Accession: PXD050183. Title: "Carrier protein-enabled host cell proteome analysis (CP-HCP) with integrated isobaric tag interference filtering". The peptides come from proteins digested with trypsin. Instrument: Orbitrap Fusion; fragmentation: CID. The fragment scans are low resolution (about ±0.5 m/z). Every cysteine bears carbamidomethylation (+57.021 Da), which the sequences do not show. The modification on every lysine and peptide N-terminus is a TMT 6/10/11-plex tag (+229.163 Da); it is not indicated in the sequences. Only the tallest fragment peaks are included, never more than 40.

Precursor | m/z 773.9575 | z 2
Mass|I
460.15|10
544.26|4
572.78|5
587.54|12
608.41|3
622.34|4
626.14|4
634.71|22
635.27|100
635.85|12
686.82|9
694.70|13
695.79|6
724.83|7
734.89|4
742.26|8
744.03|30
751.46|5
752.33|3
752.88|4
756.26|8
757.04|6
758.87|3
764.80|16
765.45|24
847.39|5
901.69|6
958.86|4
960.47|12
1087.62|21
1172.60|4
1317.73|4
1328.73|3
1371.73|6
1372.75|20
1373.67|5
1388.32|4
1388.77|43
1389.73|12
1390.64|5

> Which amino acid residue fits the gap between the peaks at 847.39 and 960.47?
Peak-to-peak difference 113.08; matches leucine or isoleucine (L/I), residue mass 113.08.

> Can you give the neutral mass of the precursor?
1545.900 Da [(m/z − 1.00728) × 2].

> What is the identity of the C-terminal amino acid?
Arginine, R.

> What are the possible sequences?
1. KISNGEGVER (0.99)

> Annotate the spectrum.
y4+ 460.15
y8+ 847.39
y9+ 960.47
b1+ 587.54
b4+ 901.69
b6+ 1087.62
b8++ 622.34
b9+ 1372.75
b9++ 686.82
y7-H2O+ 742.26
precursor-H2O++ 764.80
b9+ iso1 1373.67

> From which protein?
Large ribosomal subunit protein bL19 (rplS, P0A7K8), residues 63 to 72.

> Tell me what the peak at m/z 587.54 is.
mz=587.54; ion=b1+; description=the first residue (K), charge 1+

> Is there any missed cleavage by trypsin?
1 altogether: after K1.